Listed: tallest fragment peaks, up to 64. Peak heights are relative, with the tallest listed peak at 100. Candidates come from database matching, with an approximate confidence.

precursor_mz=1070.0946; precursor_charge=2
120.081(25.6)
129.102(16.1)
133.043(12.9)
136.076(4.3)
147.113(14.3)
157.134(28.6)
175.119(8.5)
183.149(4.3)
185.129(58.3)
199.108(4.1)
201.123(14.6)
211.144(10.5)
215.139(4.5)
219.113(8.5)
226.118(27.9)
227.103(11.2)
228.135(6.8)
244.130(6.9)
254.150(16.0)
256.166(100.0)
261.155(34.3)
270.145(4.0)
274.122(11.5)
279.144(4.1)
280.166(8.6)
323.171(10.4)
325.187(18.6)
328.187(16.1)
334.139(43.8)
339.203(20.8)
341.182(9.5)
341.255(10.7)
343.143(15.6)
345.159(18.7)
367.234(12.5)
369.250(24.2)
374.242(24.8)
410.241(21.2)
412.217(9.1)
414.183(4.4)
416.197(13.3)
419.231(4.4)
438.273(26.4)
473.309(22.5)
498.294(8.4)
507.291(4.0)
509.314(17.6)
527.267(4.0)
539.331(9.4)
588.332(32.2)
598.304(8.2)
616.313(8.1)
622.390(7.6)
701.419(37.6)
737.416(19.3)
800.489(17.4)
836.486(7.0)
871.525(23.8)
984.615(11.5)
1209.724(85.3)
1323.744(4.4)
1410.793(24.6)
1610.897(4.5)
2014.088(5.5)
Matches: {"AIALC[Carbamidomethyl]SISNPQLAVIDVLNK": 0.99}
Calculated mass: 2138.1769 Da
Explained intensity: 70%
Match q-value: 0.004
Termini: one end was not made by the enzyme
Order not fixed by the main ion series: A1-I2, C5-S6, S8-N9, P10-Q11
Ion assignments: 256.166 (b3), 1209.724 (y11), 185.129 (b2), 701.419 (y6), 261.155 (y2), 588.332 (y5), 157.134 (a2), 226.118 (internal PQ), 374.242 (y3), 1410.793 (y13), 369.250 (b4), 871.525 (y8), 473.309 (y4), 410.241 (internal PQLA), 339.203 (internal PQL), 345.159 (internal ALC[Carbamidomethyl]), 509.314 (internal PQLAV), 800.489 (y7), 129.102 (y1-H2O), 328.187 (internal VID), 201.123 (internal SI), 147.113 (y1), 133.043 (imm. C(cam)), 984.615 (y9), 274.122 (internal LC[Carbamidomethyl]), 341.255 (a4), 412.217 (internal ISNP), 598.304 (b6-H2O), 616.313 (b6), 622.390 (internal PQLAVI), 244.130 (y2-NH3), 228.135 (internal LN)

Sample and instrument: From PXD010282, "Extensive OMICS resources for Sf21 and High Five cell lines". Species in the dataset: Spodoptera frugiperda and Trichoplusia ni. The sample: strain: Sf21; material: cells; extract: tryptic peptides, high pH reversed-phase prefractionated; method: MaxQuant Andromeda peak list, HCD FTMS. The digesting enzyme was trypsin. The peak lists were processed by MaxQuant, which moves fragments of known charge to their 1+ m/z.